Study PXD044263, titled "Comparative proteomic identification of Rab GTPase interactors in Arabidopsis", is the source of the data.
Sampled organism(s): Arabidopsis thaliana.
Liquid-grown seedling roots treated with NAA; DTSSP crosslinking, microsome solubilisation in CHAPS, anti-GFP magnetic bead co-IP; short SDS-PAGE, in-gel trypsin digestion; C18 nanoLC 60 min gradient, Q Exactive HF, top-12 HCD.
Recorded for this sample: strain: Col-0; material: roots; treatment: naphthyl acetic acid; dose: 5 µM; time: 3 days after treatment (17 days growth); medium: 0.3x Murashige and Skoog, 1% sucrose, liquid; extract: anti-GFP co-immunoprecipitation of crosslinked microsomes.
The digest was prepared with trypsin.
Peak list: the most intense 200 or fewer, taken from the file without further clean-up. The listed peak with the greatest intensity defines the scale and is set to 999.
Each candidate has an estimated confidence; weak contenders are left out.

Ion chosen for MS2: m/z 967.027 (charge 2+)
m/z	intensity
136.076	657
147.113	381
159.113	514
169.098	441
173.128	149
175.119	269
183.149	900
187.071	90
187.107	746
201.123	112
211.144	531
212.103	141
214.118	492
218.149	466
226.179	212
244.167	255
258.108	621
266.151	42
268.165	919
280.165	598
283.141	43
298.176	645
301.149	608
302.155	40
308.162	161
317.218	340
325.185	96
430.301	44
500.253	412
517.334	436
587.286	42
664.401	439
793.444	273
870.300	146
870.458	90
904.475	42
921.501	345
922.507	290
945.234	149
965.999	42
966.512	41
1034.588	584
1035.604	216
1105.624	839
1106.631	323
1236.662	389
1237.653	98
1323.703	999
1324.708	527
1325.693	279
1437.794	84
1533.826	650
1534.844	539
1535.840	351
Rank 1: VSVNPLSMAIQEFSLVAK (confidence 99%)
PTMs: none
Molecular formula: C87H145N21O26S
Matched intensity: 80%
Bond coverage: 14 of 17
Order taken from the database: V1-S2, V3-N4, P5-L6
Peak assignments: 147.113 is y1 | 218.149 is y2 | 317.218 is y3 | 430.301 is y4 | 517.334 is y5 | 664.401 is y6 | 793.444 is y7 | 921.501 is y8 | 1034.588 is y9 | 1105.624 is y10 | 1236.662 is y11 | 1323.703 is y12 | 1533.826 is y14 | 187.107 is b2 | 201.123 is y2-NH3 | 904.475 is y8-NH3 | 169.098 is b2-H2O | 268.165 is b3-H2O | 159.113 is a2 | 183.149 is internal-PL-CO | 211.144 is internal-PL | 212.103 is internal-NP | 214.118 is internal-VN | 258.108 is internal-QE | 280.165 is internal-PLS-H2O | 283.141 is internal-SVN-H2O | 298.176 is internal-PLS | 301.149 is internal-SVN | 325.185 is internal-NPL | 500.253 is internal-PLSMA | 302.155 is internal-SVN isotope | 922.507 is y8 isotope | 1106.631 is y10 isotope | 1324.708 is y12 isotope